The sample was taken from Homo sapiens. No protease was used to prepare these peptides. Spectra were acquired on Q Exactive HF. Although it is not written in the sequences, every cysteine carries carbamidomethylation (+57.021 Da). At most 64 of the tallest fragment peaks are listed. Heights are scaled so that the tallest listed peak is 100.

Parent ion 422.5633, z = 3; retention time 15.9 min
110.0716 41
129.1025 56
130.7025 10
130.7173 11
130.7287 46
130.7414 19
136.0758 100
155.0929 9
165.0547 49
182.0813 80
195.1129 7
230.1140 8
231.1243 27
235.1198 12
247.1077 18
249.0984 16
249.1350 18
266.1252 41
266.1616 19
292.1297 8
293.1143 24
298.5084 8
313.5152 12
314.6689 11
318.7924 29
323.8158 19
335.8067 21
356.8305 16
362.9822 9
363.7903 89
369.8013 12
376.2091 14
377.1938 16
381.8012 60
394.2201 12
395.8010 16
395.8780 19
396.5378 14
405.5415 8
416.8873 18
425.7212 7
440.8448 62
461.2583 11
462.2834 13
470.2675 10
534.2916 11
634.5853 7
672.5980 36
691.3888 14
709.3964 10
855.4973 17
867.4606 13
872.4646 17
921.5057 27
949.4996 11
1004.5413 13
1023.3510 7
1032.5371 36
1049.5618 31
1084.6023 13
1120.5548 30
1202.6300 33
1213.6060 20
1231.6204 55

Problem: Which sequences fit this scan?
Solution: KHQPHKVTQY
Match probability: 99%

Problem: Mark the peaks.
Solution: 110.0716 (imm H); 136.0758 (imm Y); 182.0813 (y1); 249.1350 (b2-NH3); 266.1616 (b2); 292.1297 (y2-H2O); 293.1143 (y2-NH3); 314.6689 (b5++); 376.2091 (b3-H2O); 377.1938 (b3-NH3); 394.2201 (b3); 416.8873 (prec-NH3+++); 462.2834 (internal PHKV); 534.2916 (b9-NH3++); 691.3888 (internal PHKVTQ); 855.4973 (b7); 872.4646 (y7); 1084.6023 (b9); 1120.5548 (y9-NH3)

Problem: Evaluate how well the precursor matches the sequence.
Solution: Compared with the calculated m/z (422.5632), the error amounts to +0.3 ppm.

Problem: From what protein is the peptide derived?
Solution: Large ribosomal subunit protein eL42 (RPL36A, P83881), residues 17 to 26 (shared; other genes: 1).